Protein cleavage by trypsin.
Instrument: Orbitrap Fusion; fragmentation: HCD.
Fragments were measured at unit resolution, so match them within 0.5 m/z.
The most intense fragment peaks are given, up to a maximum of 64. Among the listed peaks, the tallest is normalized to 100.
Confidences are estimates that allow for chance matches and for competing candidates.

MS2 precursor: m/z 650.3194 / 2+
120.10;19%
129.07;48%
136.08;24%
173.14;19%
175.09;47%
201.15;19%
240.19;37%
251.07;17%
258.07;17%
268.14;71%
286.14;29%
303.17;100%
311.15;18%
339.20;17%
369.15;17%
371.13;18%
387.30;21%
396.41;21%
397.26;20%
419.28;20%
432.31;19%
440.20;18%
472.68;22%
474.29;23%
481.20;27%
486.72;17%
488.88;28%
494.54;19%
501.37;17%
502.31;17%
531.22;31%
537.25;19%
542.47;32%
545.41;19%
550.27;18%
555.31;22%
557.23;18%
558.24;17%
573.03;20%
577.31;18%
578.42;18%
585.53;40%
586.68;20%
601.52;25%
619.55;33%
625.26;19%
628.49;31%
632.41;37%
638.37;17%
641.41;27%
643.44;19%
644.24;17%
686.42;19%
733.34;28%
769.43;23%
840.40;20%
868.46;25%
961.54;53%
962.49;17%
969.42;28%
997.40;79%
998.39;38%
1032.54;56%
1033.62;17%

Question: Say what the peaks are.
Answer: y1 (175.09) | a2 (240.19) | b2-NH3 (251.07) | b2 (268.14) | y2-NH3 (286.14) | y2 (303.17) | a3 (311.15) | b3 (339.20) | b4-NH3 (419.28) | y3 (432.31) | y8++ (481.20) | y4 (531.22) | b5-NH3 (550.27) | b6 (638.37) | precursor-H2O++ (641.41) | y6 (733.34) | b7 (769.43) | a8 (840.40) | b8 (868.46) | y8 (961.54) | y8 iso1 (962.49) | a9 (969.42) | b9 (997.40) | b9 iso1 (998.39) | y9 (1032.54) | y9 iso1 (1033.62)

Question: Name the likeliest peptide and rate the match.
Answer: (pyro)-QRAPMAMVEQR, 0.99

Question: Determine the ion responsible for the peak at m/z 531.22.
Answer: The m/z 531.22 peak is y4, meaning the last 4 residues (VEQR), charge 1+.

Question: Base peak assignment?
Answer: m/z 303.17 is assigned as y2, that is, the last 2 residues (QR), charge 1+.

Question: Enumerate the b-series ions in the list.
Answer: b2, b3, b6, b7, b8 and b9.

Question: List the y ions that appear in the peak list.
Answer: y1, y2, y3, y4, y6, y8 and y9.